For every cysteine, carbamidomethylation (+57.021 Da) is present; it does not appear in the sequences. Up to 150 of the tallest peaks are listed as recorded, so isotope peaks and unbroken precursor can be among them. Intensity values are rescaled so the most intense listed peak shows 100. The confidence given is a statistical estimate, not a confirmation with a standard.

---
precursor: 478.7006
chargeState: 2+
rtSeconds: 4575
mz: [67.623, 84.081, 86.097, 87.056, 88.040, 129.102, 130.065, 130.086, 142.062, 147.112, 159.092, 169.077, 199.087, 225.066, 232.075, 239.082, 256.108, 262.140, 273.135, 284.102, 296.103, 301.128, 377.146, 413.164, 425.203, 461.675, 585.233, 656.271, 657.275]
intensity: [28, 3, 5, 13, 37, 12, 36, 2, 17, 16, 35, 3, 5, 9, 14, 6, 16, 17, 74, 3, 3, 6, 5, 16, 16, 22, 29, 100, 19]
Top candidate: NWACYDK, very high, 99%
Modifications: only the fixed ones | Formula: C42H57N11O13S | Precursor mass error: +0.9 ppm | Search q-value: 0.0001 | Species: Pseudomonas putida | Neutral mass: 955.387 Da | Residues whose order the peaks leave open: N1-W2
Fragment matches: 656.271 (y5), 273.135 (a2), 88.040 (imm D), 159.092 (imm W), 585.233 (y4), 657.275 (y5 iso1), 262.140 (y2), 425.203 (y3), 413.164 (y6-NH3++), 147.112 (y1), 232.075 (internal AC), 87.056 (a1), 129.102 (y1-H2O), 301.128 (b2), 284.102 (b2-NH3), 84.081 (imm K-NH3), 130.086 (y1-NH3)

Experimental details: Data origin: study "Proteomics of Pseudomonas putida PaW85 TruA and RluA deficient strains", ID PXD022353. Sample origin: Pseudomonas putida KT2440. The protease used was trypsin. Spectrometer: LTQ Orbitrap XL.